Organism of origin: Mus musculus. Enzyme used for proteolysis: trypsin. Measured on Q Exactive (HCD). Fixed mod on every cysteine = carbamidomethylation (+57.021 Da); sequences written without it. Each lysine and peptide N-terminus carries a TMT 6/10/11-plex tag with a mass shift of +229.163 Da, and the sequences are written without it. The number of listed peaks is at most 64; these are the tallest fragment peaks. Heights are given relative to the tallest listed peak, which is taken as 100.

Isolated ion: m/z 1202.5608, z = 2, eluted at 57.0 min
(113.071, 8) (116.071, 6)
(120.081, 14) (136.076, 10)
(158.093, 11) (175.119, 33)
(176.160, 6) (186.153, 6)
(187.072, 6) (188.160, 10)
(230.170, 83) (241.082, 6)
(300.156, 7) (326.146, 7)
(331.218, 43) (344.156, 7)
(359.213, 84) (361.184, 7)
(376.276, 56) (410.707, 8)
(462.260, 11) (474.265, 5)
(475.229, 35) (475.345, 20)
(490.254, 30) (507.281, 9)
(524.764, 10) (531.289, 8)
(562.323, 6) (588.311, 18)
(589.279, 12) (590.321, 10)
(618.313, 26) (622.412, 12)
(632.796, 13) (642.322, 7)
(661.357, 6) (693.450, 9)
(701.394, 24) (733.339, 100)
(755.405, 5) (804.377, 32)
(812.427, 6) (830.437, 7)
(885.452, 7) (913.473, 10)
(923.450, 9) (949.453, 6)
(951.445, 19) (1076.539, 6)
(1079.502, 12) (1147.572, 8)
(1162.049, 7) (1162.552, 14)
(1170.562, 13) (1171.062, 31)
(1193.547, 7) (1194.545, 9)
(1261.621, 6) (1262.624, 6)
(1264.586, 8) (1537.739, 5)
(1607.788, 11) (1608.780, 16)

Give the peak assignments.
120.08 -> immonium F | 136.08 -> immonium Y | 158.09 -> y1-17 | 175.12 -> y1 | 187.07 -> internal DA | 230.17 -> tag ion | 300.16 -> internal ELG | 331.22 -> a1 | 344.16 -> y3-17 | 359.21 -> b1 | 361.18 -> y3 | 462.26 -> a2 | 474.27 -> y4 | 490.25 -> b2 | 531.29 -> y5 | 588.31 -> y6 | 590.32 -> a3 | 618.31 -> b3 | 701.39 -> y7 | 733.34 -> b4 | 804.38 -> b5 | 812.43 -> y8-18 | 830.44 -> y8 | 913.47 -> y9-64 | 923.45 -> a6 | 951.45 -> b6 | 1076.54 -> y10-64 | 1079.50 -> b7 | 1147.57 -> y11-64 | 1170.56 -> parent-64(2+) | 1171.06 -> parent-64(2+)+i | 1193.55 -> b8 | 1194.55 -> y11-17 | 1261.62 -> y12-64 | 1262.62 -> y12-64+i | 1264.59 -> b9 | 1607.79 -> y15-64 | 1608.78 -> y15-64+i

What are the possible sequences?
EMQDAFQNAYM(ox)ELGGLGER
Match confidence: confident

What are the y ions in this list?
y1, y3, y4, y5, y6, y7 and y8.

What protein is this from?
Sodium/potassium-transporting ATPase subunit alpha-2 (Atp1a2, Q6PIE5), residues 530 to 548.